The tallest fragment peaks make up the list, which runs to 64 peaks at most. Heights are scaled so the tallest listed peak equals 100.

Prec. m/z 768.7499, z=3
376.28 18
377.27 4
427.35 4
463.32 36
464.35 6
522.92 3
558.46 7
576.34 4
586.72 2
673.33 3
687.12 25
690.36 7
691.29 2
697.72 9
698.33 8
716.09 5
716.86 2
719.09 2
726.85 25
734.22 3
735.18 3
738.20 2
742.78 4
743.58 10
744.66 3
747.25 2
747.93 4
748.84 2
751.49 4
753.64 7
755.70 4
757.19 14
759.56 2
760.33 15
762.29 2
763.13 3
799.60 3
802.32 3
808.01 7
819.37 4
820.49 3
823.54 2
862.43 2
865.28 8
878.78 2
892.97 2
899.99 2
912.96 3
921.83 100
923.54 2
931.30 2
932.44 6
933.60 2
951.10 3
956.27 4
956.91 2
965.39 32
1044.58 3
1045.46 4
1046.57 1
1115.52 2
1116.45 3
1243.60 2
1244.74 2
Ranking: {"[TMT6plex]-TDQEDLLAQELENLSK[TMT6plex]": "99%"}
Chemical formula: C93[13C]8H168N22[15N]2O36; Calculated monoisotopic mass: 2303.2262 Da; Matched intensity: 60%; Observed mass: 2303.228 Da; Order not fixed by the main ion series: T1-L6, L7-A8
Matched peaks: 921.83 b14^2, 463.32 y2, 965.39 b15^2, 687.12 b10^2 or y10^2, 376.28 y1, 743.58 b11^2, 690.36 y4, 808.01 b12^2, 932.44 y6, 464.35 y2 M+1, 576.34 y3, 819.37 y5, 377.27 y1 M+1, 820.49 y5 M+1, 673.33 y4-17, 931.30 b6, 691.29 y4 M+1, 1243.60 b9, 1115.52 b8, 1244.74 b9 M+1, 933.60 y6 M+1

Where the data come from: Sample origin: Mus musculus. Proteolytic enzyme: trypsin. Dissociation method: CID. Expect fragment mass errors of up to 0.5 m/z.